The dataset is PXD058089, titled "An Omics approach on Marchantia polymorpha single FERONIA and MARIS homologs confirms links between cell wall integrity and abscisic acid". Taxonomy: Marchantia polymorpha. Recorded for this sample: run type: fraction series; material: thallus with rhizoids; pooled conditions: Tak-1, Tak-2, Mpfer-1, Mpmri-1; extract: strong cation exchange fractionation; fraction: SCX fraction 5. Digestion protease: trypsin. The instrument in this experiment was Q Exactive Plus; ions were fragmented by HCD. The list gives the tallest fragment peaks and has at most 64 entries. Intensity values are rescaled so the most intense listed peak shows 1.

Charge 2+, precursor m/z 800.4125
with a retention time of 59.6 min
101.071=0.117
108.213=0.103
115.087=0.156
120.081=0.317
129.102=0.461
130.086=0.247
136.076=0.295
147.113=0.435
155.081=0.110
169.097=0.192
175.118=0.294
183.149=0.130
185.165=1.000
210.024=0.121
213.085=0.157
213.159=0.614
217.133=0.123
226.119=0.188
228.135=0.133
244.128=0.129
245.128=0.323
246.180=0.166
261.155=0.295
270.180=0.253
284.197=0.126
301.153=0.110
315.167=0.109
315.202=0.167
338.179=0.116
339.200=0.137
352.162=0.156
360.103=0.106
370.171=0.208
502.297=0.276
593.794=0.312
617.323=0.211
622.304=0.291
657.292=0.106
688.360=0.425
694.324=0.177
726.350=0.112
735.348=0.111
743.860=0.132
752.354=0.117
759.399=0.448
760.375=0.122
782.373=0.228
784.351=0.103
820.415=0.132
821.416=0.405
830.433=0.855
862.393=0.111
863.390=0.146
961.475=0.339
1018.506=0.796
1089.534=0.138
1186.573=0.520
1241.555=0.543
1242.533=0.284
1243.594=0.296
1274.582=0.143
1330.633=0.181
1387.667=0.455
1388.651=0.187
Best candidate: IVGSGPAGMAAADQLNK (confident)
Formula: C67H114N20O23S | Calculated mass: 1598.8086 Da | Precursor mass error: +1.1 ppm | Backbone bonds with an ion: 15 of 16 | Cleavage: one end was not made by the enzyme | Residues the ladder does not order: Q14-L15
Labelled peaks:
  101.07 imm(Q)
  129.10 y1-H2O
  130.09 y1-NH3
  147.11 y1
  155.08 int(GP)
  169.10 int(PA)
  185.17 a2
  213.16 b2
  226.12 int(GPA)
  228.14 int(LN)
  244.13 y2-NH3
  261.16 y2
  270.18 b3
  339.20 b4-H2O
  502.30 y4
  593.79 y12^2
  617.32 y5
  622.30 y13^2
  688.36 y6
  694.32 y15^2
  735.35 y16-NH3^2
  743.86 y16^2
  759.40 y7
  830.43 y8
  961.48 y9
  1018.51 y10
  1089.53 y11
  1186.57 y12
  1243.59 y13
  1330.63 y14
  1387.67 y15